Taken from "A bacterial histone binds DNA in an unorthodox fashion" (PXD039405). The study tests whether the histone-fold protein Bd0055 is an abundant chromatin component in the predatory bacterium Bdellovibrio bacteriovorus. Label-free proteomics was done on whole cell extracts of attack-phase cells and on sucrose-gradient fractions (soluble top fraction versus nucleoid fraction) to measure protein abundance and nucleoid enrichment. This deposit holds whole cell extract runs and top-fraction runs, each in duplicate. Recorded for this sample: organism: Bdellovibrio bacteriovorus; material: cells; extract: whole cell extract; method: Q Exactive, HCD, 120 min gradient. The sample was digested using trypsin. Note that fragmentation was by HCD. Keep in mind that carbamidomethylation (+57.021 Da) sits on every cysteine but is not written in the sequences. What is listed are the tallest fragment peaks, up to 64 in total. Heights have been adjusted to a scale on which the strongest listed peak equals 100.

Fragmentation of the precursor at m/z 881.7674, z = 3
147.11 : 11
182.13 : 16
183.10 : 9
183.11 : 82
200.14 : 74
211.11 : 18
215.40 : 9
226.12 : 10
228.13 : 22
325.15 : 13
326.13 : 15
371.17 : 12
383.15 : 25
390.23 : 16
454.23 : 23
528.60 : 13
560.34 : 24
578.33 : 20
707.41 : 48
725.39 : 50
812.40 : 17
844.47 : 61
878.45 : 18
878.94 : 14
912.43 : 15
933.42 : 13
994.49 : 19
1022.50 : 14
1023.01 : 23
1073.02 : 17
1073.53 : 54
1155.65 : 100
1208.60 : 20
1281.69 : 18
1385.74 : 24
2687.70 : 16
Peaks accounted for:
y1+	147.11
a2+	200.14
b2-NH3+	211.11
b2+	228.13
b3-H2O+	325.15
b3-NH3+	326.13
int. NQQ	371.17
b4-NH3+	383.15
y4+	390.23
y6+	560.34
y11++	578.33
y7+	707.41
y15-NH3++	812.40
y8+	844.47
y19++	1022.50
y19++ isotope	1023.01
y20++	1073.02
y11+	1155.65
y23++	1208.60
ID: QVDGVTGTMNQQNDPTLHFGLGSVK, fairly high
Calculated monoisotopic mass: 2642.2759 Da; Intensity explained: 58%; Cleavages seen: 9 of 24; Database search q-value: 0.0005; Protein's organism: Bdellovibrio bacteriovorus; Stretches of unproven order: Q1-V2, D3-V5, G7-D14, P15-L17, G20-L21, G22-V24